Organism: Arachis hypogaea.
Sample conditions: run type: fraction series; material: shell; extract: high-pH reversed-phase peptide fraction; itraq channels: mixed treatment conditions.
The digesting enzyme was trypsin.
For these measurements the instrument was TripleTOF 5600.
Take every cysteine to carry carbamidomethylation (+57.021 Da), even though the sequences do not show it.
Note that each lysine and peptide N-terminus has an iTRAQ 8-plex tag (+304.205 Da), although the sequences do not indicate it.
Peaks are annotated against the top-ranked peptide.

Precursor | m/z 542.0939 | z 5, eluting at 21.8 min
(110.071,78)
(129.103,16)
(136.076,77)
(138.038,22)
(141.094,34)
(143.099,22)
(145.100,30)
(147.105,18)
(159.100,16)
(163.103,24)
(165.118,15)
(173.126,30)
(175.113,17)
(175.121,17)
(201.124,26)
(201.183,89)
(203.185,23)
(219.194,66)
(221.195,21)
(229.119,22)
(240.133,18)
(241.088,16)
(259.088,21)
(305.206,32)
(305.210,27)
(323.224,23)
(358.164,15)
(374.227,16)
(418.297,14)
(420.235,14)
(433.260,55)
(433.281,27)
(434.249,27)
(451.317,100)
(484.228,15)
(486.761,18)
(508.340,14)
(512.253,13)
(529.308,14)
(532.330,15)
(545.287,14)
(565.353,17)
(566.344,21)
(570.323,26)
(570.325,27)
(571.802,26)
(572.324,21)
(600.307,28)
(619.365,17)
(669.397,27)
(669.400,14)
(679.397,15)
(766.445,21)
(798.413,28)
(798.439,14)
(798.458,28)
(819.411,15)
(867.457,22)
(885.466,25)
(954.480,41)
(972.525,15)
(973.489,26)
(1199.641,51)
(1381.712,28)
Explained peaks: 451.317 = y1, 565.353 = y2, 679.397 = y3, 766.445 = y4, 570.325 = b2, 669.397 = b3, 798.439 = b4, 885.466 = b5, 486.761 = b6²⁺, 571.802 = b8²⁺, 1199.641 = b9, 867.457 = b5-H2O, 954.480 = b6-H2O, 1381.712 = b11-H2O, 110.071 = immonium H, 305.210 = intact tag
Candidate: QHVESSLGGVTVEEAISNNK (prob. 99%)
Modified residues: only the fixed ones | Molecular formula: C101[13C]14H192N32[15N]2O40 | Monoisotopic mass: 2705.4445 Da | Error: -4.2 ppm | Share of listed intensity explained: 31% | Backbone bonds with an ion: 11 of 19 | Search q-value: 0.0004 | Measured neutral mass: 2705.433 Da